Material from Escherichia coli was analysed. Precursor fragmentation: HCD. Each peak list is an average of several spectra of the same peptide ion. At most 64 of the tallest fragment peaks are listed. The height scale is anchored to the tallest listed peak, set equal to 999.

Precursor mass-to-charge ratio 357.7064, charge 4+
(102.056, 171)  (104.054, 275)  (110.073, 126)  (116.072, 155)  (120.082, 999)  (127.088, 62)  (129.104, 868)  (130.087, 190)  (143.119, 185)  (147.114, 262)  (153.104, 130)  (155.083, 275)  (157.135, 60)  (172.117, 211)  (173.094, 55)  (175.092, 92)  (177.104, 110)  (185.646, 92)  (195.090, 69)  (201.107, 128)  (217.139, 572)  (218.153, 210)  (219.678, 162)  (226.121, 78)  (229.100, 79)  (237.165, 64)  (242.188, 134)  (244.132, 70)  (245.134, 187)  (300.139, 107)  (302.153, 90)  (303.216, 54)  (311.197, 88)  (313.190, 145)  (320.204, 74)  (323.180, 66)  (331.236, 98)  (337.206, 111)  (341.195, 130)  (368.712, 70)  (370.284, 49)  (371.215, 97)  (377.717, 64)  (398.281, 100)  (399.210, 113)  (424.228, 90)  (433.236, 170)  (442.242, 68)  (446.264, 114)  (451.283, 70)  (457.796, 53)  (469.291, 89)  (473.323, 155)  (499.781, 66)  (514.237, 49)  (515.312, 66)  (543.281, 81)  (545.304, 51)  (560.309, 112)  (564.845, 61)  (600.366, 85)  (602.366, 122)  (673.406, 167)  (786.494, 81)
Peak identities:
m/z 129.104: y1-H2O+
m/z 104.054: M immonium
m/z 147.114: y1+
m/z 130.087: y1-NH3+
m/z 102.056: E immonium
m/z 673.406: y6+
m/z 473.323: y4+
m/z 201.107: a2+
m/z 602.366: y5+
m/z 399.210: b4+
m/z 337.206: y6++
m/z 300.139: b3+
m/z 371.215: a4+
m/z 302.153: int MAV
m/z 600.366: y11++
m/z 786.494: y7+
m/z 229.100: b2+
m/z 515.312: y9++
m/z 237.165: y4++
m/z 564.845: y10++
m/z 303.216: y2+
m/z 457.796: y8++
m/z 514.237: b5+
Sequence: PMAVDKLAEGIRK
Conf.: very high
Matched intensity: 37%
Bond coverage: 10 of 12
Protein's organism: Escherichia coli
Residues the ladder does not order: P1-M2, G10-I11